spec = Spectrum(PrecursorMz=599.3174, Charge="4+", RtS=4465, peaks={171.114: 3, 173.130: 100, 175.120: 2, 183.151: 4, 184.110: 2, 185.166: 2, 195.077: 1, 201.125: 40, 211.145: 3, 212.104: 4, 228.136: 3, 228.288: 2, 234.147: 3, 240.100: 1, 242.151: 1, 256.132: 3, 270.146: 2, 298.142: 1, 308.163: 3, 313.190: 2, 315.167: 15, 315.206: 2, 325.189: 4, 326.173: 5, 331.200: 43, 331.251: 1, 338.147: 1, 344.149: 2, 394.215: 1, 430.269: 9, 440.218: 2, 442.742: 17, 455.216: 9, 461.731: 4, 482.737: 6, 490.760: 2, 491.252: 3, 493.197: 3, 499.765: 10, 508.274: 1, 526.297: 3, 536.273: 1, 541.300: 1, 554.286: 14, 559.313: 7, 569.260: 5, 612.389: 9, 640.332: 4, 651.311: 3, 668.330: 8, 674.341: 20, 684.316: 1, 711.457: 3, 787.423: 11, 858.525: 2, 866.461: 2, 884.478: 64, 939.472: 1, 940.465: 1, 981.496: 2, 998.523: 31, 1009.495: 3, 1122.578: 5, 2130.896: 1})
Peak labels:
175.120 → y1 +R
612.389 → y5
711.457 → y6 +V
858.525 → y7 +F
171.114 → b2 +AV
242.151 → b3 +A
940.465 → b17++
866.461 → y15-H2O++
First choice: AVAEHHSPQALEEHFVPLVQR
Estimated confidence: good
Modifications: none; Elemental formula: C107H164N32O31; Calculated mass: 2393.2240 Da; Error: +6.9 ppm; Order taken from the database: A1-V2, E4-H14, L18-Q20
Probable co-eluting peptide: SINPLDEVPSK, 2+, precursor 599.82. Ions: b2 201.125, y2 234.147, b3 315.167, y3 331.200, y4 430.269, y5 559.313, b6 640.332, y6 674.341, y7 787.423, y8 884.478, y9 998.523

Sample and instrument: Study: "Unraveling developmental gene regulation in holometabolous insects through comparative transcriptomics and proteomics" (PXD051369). organism=Bombyx mori. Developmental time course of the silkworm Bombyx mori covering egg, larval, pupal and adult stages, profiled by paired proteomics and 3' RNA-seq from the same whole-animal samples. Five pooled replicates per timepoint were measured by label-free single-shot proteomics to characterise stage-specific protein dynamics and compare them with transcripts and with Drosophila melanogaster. Conditions of this sample: material: whole animal; time: egg, freshly laid (white); stage: egg. Protease for the digest: trypsin. Instrument: Orbitrap Exploris 480 (fragmentation by HCD).